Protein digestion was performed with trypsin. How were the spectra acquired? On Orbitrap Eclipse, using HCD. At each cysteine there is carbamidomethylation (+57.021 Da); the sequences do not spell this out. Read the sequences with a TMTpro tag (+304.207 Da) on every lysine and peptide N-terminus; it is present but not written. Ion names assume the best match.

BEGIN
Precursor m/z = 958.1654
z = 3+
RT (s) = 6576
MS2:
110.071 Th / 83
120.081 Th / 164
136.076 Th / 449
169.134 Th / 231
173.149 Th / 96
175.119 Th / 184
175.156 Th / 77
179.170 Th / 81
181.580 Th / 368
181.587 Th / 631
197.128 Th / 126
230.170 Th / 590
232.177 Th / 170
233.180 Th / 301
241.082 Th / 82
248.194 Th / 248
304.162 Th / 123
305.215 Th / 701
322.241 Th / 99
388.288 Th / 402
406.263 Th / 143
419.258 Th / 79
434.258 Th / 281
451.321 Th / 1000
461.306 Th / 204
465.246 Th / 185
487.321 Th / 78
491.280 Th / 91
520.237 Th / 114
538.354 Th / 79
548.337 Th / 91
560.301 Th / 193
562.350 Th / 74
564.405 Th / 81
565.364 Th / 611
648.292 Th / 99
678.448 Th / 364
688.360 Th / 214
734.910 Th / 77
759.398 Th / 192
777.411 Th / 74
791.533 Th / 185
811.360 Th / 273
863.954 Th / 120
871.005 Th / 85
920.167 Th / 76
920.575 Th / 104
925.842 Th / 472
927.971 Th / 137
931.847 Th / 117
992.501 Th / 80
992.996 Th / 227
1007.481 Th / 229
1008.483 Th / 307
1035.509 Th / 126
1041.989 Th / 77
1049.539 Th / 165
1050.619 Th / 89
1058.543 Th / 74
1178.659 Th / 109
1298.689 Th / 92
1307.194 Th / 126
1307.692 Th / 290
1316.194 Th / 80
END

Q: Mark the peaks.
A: [(451.321, "y1 +K"), (565.364, "y2 +N"), (678.448, "y3 +L"), (791.533, "y4 +L"), (920.575, "y5 +E"), (1178.659, "y7 +EE"), (1307.692, "y8 +E"), (434.258, "b1 +E"), (491.280, "b2 +G"), (548.337, "y2-NH3"), (560.301, "b3-H3PO4"), (688.360, "b4-H3PO4"), (759.398, "b5-H3PO4"), (1035.509, "b7-H3PO4"), (927.971, "b11-H3PO4++"), (992.501, "b12-H3PO4++"), (406.263, "a1"), (120.081, "imm. F"), (305.215, "tag ion")]

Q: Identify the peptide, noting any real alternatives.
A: EGS[Phospho]QAFEKEEEELLNK
Confidence: almost certain

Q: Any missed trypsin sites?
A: Yes, 1: after K8.

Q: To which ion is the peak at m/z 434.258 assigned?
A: m/z 434.258 is b1: the first residue (E), charge 1+.

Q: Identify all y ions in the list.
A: y1, y2, y3, y4, y5, y7 and y8.

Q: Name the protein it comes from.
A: Protein KRI1, putative (PF3D7_0825500, Q8IB88), residues 213 to 228.